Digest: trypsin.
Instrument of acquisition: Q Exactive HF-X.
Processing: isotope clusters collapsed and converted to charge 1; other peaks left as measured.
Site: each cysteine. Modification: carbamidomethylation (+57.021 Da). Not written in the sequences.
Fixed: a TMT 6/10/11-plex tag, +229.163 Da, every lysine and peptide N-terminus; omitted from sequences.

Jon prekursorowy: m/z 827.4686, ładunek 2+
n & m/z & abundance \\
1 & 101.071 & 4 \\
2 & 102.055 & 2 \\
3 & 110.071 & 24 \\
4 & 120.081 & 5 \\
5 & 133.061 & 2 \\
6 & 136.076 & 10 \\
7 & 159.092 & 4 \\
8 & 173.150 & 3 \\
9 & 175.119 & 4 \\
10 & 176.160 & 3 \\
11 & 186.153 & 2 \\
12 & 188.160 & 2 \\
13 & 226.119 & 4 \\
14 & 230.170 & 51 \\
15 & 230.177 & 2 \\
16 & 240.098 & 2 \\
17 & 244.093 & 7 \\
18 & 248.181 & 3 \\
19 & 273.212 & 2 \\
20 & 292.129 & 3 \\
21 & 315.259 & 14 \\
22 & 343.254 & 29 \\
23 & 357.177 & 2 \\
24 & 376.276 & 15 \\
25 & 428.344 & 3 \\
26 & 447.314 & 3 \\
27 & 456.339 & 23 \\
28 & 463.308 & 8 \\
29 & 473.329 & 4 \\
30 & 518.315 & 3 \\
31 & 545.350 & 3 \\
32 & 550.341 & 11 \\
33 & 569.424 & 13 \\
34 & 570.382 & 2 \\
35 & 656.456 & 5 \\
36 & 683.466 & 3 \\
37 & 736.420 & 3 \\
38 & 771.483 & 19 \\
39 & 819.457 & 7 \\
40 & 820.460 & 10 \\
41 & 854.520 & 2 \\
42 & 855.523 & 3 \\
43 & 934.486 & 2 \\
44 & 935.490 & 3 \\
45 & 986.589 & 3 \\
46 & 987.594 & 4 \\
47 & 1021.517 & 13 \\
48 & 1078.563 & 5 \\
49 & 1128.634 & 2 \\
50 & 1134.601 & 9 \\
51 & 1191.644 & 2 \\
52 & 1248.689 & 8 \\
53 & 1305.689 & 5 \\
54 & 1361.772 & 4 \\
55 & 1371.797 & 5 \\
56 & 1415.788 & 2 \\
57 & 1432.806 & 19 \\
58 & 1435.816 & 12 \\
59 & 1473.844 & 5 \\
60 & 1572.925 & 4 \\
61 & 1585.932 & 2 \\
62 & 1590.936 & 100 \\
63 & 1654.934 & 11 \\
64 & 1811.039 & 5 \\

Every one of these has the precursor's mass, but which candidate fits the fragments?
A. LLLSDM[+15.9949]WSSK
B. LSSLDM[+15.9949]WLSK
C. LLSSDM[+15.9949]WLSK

A

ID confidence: confident, 99%
Assignments: tag ion = 230.17 | b1+ = 343.25 | b2+ = 456.34 | b5+ = 771.48 | y1+ = 376.28 | a1+ = 315.26 | y7-CH4SO+ = 1021.52 | b3+ = 569.42 | y3+ = 550.34 | y8-CH4SO+ = 1134.60 | y2+ = 463.31 | y5-CH4SO+ = 819.46 | b4+ = 656.46 | imm. W = 159.09 | y4+ = 736.42 | a2+ = 428.34 | y6-CH4SO+ = 934.49 | b6-CH4SO+ = 854.52